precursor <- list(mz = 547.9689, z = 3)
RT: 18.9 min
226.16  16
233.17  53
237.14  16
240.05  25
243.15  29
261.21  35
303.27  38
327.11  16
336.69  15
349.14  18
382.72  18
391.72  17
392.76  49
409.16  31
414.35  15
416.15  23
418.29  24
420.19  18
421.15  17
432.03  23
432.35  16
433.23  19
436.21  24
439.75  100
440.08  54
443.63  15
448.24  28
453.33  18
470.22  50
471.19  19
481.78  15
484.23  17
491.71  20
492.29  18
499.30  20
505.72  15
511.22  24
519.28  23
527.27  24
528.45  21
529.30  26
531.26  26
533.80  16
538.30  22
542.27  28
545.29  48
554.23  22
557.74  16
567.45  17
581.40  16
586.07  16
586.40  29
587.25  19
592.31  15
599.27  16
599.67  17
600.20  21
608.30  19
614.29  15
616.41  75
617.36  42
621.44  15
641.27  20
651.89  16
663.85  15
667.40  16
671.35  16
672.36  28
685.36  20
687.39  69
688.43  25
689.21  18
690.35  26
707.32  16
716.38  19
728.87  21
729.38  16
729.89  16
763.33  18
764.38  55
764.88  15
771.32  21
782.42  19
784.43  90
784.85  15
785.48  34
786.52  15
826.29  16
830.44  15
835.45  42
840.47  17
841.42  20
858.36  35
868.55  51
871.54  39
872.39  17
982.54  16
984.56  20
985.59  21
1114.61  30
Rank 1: GQGSAKELSPAALEKR (prob. 99%)
Elemental formula: C69H120N22O24
Calculated mass: 1640.8846 Da
Backbone bonds with an ion: 12 of 15
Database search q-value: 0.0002
Observed mass: 1640.885 Da
Annotation: 303.27 -> y(2) +KR; 432.35 -> y(3) +E; 545.29 -> y(4) +L; 616.41 -> y(5) +A; 687.39 -> y(6) +A; 784.43 -> y(7) +P; 392.76 -> y(7)²⁺; 871.54 -> y(8) +S; 436.21 -> y(8)²⁺; 984.56 -> y(9) +L; 621.44 -> y(11)²⁺ +KE; 728.87 -> y(14)²⁺ +GSA; 243.15 -> b(3) +GQG; 529.30 -> b(6) +SAK; 771.32 -> b(8) +EL; 858.36 -> b(9) +S; 511.22 -> b(6)-H2O; 641.27 -> b(7)-NH3; 840.47 -> b(9)-H2O; 688.43 -> y(6) M+1; 872.39 -> y(8) M+1

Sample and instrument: Sample source (organism): Homo sapiens. Proximity labeling with split TurboID in HEK293A cells co-transfected with NTD-RRP1B and CTD-PP1g, labeled with biotin for 4 h, to identify proteins near the RRP1B–PP1γ complex. Biotinylated proteins were affinity-purified and either digested on-bead or separated by SDS-PAGE. Sample details: strain: HEK293A; material: cells; genotype: co-transfected NTD-RRP1B and CTD-PP1g split TurboID; treatment: biotin labeling; time: 4 h biotin labeling; extract: streptavidin affinity purification, on-bead digestion. Enzymatic digestion was performed using trypsin. Measured on LTQ Orbitrap (HCD). Fragment m/z values are accurate only to about 0.5.